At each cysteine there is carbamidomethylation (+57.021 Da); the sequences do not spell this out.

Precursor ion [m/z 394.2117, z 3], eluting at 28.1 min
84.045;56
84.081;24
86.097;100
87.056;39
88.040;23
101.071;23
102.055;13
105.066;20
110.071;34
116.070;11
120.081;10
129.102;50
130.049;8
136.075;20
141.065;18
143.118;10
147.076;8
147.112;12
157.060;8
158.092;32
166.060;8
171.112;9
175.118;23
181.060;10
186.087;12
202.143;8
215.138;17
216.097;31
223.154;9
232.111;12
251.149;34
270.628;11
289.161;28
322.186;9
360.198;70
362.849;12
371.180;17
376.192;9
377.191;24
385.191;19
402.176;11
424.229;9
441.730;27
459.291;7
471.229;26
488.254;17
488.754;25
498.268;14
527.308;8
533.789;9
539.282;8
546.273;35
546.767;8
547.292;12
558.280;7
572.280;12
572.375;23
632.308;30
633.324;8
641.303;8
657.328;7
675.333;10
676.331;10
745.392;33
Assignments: 84.045 Q-NH3 immonium | 86.097 L/I immonium | 87.056 a1 | 101.071 Q immonium | 110.071 H immonium | 143.118 internal-LG-CO | 158.092 a2 | 171.112 internal-LG | 175.118 y1 | 186.087 b2 | 216.097 internal-SQ | 223.154 internal-LH-CO | 251.149 internal-LH | 289.161 y2 | 322.186 internal-ALH | 360.198 y3 | 441.730 y8^2 | 471.229 y4-NH3 | 488.254 y4 | 498.268 y9^2 | 533.789 y10^2 | 632.308 y6 | 745.392 y7
Shortlist: {"NALHLGSQANR": 0.99}
Modifications: none
Theoretical neutral mass: 1179.6109 Da
Intensity explained: 54%
Cleavages seen: 9 of 10
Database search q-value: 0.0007
Protein: Glucose-6-phosphate 1-dehydrogenase (G6PD, P11413)
Residues: 126-136
Species: Homo sapiens
Specificity: one end was not made by the enzyme
Stretches of unproven order: G6-S7

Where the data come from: Sample: Homo sapiens. Recorded for this sample: strain: HEK293T; material: immunoprecipitated Flag-tagged G6PD (gel band); extract: anti-Flag immunoprecipitation, in-gel tryptic digest. Proteins were digested with trypsin. Peptides were fragmented with HCD and the spectra were recorded on Q Exactive.